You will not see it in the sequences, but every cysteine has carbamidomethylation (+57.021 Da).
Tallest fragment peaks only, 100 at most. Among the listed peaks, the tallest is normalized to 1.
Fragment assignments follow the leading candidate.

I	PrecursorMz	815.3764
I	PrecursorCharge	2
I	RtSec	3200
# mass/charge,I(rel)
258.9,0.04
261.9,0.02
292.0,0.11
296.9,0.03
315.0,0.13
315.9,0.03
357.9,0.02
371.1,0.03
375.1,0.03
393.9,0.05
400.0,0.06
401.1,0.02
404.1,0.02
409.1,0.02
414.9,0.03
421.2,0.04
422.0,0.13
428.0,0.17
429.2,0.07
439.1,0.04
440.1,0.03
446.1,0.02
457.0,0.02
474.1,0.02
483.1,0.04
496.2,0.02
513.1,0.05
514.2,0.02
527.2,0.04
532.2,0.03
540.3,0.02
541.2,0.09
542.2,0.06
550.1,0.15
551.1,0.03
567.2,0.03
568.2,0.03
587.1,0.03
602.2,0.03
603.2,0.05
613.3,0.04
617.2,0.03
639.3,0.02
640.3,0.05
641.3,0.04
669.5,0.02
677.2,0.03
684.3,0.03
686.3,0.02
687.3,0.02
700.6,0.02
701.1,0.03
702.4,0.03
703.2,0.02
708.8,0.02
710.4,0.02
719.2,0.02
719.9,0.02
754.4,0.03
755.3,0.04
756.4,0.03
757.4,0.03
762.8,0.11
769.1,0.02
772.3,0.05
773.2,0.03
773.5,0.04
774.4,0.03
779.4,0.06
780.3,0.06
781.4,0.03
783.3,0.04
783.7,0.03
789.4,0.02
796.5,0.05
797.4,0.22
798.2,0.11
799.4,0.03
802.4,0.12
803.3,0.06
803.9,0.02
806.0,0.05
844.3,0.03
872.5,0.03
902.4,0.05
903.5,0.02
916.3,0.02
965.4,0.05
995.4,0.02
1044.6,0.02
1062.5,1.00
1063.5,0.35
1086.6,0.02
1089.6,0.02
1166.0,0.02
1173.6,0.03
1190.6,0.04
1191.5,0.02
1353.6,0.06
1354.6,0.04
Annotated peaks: y3 +LDK (375.1); y5 +EL (617.2); y7 +GQ (802.4); y8 +Y (965.4); y9 +P (1062.5); y10 +Q (1190.6); y11 +Y (1353.6); b4 (568.2); y10-NH3 (1173.6); b3-H2O (422.0); b4-H2O (550.1); b8-H2O (995.4); y7 isotope (803.3); y9 isotope (1063.5); y10 isotope (1191.5); y11 isotope (1354.6)
Peptide call: EM[Oxidation]YQPYGQELLDK - 99%
PTMs: oxidation on M2 | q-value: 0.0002 | Order not shown by the fragments: E1-M2, G7-Q8, E9-L10, L11-K13

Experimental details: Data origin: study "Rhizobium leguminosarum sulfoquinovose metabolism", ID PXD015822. The material is from Rhizobium cf. leguminosarum. Sample conditions: material: whole cell lysate; treatment: sulfoquinovose. Proteolysis: trypsin. Spectra from LTQ Orbitrap Elite, fragmentation method CID. MS2 resolution: low (0.5 m/z tolerance).